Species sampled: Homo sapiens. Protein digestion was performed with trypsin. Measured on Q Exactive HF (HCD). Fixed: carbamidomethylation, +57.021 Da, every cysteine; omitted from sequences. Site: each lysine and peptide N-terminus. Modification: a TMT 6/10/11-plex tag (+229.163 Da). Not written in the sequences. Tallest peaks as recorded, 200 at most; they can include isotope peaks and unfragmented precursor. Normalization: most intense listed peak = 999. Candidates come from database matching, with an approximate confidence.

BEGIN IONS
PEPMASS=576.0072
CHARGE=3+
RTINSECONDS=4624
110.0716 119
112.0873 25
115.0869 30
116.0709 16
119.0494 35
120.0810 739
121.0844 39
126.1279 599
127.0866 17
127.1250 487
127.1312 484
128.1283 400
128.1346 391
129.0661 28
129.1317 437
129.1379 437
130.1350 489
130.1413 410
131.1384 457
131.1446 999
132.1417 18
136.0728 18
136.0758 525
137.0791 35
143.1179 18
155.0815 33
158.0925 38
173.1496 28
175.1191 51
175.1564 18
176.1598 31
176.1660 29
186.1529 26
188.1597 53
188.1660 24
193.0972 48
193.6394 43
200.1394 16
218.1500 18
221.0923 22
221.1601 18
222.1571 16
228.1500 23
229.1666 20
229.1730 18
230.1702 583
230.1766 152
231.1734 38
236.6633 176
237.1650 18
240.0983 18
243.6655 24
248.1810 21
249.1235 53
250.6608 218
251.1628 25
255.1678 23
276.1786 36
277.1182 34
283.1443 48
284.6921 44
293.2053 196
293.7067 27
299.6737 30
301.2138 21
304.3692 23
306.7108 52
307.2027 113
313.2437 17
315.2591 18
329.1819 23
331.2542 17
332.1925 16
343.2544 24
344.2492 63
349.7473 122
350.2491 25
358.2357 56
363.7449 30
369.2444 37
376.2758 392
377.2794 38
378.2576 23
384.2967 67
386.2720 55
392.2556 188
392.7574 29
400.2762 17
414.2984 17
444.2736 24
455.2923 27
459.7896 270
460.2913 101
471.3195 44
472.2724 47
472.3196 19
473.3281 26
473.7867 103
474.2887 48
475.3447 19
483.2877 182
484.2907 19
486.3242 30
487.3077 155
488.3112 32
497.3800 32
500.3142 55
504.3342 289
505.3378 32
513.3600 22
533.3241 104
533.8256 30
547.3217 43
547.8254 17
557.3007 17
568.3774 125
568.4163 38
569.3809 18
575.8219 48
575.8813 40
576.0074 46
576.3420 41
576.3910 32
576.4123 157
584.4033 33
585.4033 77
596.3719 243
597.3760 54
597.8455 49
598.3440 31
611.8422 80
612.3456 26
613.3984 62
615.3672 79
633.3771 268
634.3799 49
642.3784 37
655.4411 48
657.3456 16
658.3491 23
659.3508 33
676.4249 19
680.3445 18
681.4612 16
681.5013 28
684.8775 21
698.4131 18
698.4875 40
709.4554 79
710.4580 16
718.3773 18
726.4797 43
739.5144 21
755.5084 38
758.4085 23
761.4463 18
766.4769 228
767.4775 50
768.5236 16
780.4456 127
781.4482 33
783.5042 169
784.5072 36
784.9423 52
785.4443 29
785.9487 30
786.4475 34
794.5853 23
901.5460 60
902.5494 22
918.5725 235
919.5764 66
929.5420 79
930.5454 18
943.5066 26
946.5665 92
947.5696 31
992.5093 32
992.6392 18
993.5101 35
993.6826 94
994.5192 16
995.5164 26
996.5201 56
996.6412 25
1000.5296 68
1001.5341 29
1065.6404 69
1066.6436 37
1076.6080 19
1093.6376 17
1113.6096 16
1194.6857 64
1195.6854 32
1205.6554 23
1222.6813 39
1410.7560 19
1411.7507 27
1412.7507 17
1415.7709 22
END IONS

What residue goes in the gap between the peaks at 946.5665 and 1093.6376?
For a gap of 147.0711, the match is phenylalanine (F), with residue mass 147.0684.

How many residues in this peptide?
Number of residues: 10.

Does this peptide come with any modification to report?
No, nothing to report.

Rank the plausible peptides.
RNIIGYFEQK
Certainty: firm, 99%
Competing matches: none

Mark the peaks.
y1 376.2758
y2 504.3342
y3 633.3771
y4 780.4456
y5 943.5066
y6 1000.5296
y7 1113.6096
b1 386.2720
b1++ 193.6394
b2 500.3142
b2++ 250.6608
b3 613.3984
b3++ 307.2027
b4 726.4797
b4++ 363.7449
b5 783.5042
b5++ 392.2556
b6 946.5665
b6++ 473.7867
b7 1093.6376
b7++ 547.3217
b8 1222.6813
b8++ 611.8422
y2-H2O 486.3242
y2-NH3 487.3077
y3-H2O 615.3672
b2-NH3 483.2877
b3-NH3 596.3719
b4-NH3 709.4554
b5-NH3 766.4769
b6-NH3 929.5420
b7-NH3 1076.6080
b8-NH3 1205.6554
a3 585.4033
a4 698.4875
a5 755.5084
a6 918.5725
a7 1065.6404
a8 1194.6857
parent+++ 576.0074
internal GY-CO 193.0972
internal GY 221.0923
internal FE-CO 249.1235
internal FE 277.1182
imm. R-NH3 112.0873
imm. F 120.0810
imm. Y 136.0758
cleaved tag 230.1702
reporter ion 126.1279
reporter ion 127.1250
reporter ion 127.1312
reporter ion 128.1283
reporter ion 128.1346
reporter ion 129.1317
reporter ion 129.1379
reporter ion 130.1350
reporter ion 130.1413
reporter ion 131.1384
reporter ion 131.1446
imm. F M+1 121.0844
reporter ion M+1 132.1417
imm. Y M+1 137.0791
cleaved tag M+1 231.1734
b2++ M+1 251.1628
y1 M+1 377.2794
b5++ M+1 392.7574
b6++ M+1 474.2887
b2-NH3 M+1 484.2907
y2-NH3 M+1 488.3112
y2 M+1 505.3378
b7++ M+1 547.8254
parent+++ M+1 576.3420
b3-NH3 M+1 597.3760
b8++ M+1 612.3456
y3 M+1 634.3799
b4-NH3 M+1 710.4580
b5-NH3 M+1 767.4775
y4 M+1 781.4482
b5 M+1 784.5072
a6 M+1 919.5764
b6-NH3 M+1 930.5454
b6 M+1 947.5696
y6 M+1 1001.5341
a7 M+1 1066.6436
a8 M+1 1195.6854